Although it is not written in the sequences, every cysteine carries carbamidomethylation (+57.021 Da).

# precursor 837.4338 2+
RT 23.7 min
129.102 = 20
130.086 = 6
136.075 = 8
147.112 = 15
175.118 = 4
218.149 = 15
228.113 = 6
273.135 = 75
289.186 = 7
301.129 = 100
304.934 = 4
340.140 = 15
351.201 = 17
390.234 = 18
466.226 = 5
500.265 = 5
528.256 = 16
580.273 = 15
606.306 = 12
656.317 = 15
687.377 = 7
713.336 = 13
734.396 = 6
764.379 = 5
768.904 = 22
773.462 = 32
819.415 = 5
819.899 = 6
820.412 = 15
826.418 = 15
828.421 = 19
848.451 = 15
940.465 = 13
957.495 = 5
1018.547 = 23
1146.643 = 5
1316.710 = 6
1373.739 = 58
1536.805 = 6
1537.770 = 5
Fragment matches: 147.112 -> y(1), 218.149 -> y(2), 289.186 -> y(3), 390.234 -> y(4), 606.306 -> y(6), 734.396 -> y(7), 848.451 -> y(8), 1018.547 -> y(10), 1316.710 -> y(13), 1373.739 -> y(14), 687.377 -> y(14) 2+, 1536.805 -> y(15), 768.904 -> y(15) 2+, 301.129 -> b(2), 528.256 -> b(5), 656.317 -> b(6), 713.336 -> b(7), 826.418 -> b(8), 940.465 -> b(9), 764.379 -> b(15) 2+, 129.102 -> y(1)-H2O, 130.086 -> y(1)-NH3, 340.140 -> b(3)-H2O, 273.135 -> a(2), 500.265 -> a(5), 828.421 -> prec-H2O 2+, 136.075 -> imm Y
Matches:
* HYGGLQGLNKSETAAK, 0.99
Molecular formula: C72H116N22O24
Precursor mass error: -0.1 ppm
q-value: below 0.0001
Protein: Phosphoglycerate mutase (DPMN_164016, A0A9D4ESX3)
Species: Dreissena polymorpha

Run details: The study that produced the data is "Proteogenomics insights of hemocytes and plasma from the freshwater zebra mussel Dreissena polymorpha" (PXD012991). Source species: Dreissena polymorpha. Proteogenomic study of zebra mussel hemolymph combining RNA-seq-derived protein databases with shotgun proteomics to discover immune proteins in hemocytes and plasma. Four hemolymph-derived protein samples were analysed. Proteolysis: trypsin. Instrument | Q Exactive.